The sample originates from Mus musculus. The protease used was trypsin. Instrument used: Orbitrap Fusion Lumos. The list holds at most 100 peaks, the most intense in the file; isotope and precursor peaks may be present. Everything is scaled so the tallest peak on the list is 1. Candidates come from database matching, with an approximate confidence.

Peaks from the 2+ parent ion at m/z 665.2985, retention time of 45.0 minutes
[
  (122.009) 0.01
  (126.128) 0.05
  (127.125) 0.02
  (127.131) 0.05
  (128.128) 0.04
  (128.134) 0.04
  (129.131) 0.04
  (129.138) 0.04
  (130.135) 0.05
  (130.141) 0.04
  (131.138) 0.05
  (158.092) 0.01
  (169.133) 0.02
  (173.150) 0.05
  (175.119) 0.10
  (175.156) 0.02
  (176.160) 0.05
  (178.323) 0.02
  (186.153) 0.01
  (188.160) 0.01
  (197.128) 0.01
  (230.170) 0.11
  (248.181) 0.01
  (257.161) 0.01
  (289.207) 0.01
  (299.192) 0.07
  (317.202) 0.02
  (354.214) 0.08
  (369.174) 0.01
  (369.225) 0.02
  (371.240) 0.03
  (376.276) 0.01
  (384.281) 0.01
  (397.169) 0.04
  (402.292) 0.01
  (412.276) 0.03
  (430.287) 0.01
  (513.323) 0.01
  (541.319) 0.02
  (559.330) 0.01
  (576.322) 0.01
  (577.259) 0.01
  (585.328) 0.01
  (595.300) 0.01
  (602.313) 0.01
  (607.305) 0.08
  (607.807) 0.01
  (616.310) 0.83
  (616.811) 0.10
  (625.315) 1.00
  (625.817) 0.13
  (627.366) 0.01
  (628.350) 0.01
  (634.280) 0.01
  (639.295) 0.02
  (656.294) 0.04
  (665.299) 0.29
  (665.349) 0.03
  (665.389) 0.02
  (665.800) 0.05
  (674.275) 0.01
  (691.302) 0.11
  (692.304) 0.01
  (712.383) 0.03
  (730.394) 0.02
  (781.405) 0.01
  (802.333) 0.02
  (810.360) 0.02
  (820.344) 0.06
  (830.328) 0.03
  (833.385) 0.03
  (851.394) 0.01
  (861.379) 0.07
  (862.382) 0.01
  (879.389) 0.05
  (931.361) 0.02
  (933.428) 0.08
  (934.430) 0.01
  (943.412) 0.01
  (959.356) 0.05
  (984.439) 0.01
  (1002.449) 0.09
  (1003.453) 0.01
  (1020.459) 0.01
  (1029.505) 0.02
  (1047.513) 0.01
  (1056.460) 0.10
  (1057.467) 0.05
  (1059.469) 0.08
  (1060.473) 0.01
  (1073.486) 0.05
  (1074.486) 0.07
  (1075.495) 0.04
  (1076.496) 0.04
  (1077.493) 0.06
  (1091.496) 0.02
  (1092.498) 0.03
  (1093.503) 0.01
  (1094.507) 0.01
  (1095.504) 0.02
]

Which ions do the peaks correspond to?
126.128 reporter
127.125 reporter
127.131 reporter
128.128 reporter
128.134 reporter
129.131 reporter
129.138 reporter
130.135 reporter
130.141 reporter
131.138 reporter
158.092 y1-NH3
169.133 internal-PV-CO
175.119 y1
197.128 internal-PV
230.170 whole tag
257.161 y2-NH3
354.214 y3-NH3
369.174 a1
371.240 y3
397.169 b1
412.276 b2-H3PO4
541.319 b3-H3PO4
577.259 y5
616.310 parent-H3PO4^2
616.811 parent-H3PO4^2 isotope
634.280 y6
639.295 b3
656.294 parent-H2O^2
665.299 parent^2
665.800 parent^2 isotope
674.275 y7-NH3
691.302 y7
692.304 y7 isotope
712.383 b6-H3PO4
802.333 y8-H2O
810.360 b6
820.344 y8
861.379 b7-H3PO4
862.382 b7-H3PO4 isotope
931.361 a7
933.428 y9
934.430 y9 isotope
959.356 b7

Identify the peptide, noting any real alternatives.
1. [+229.1629]-S[+79.9663]LEGGGC[+45.9877]PVR (99%)

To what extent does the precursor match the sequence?
The error is +0.3 ppm, given a calculated m/z of 665.2983.

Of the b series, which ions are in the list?
b1, b3, b6 and b7.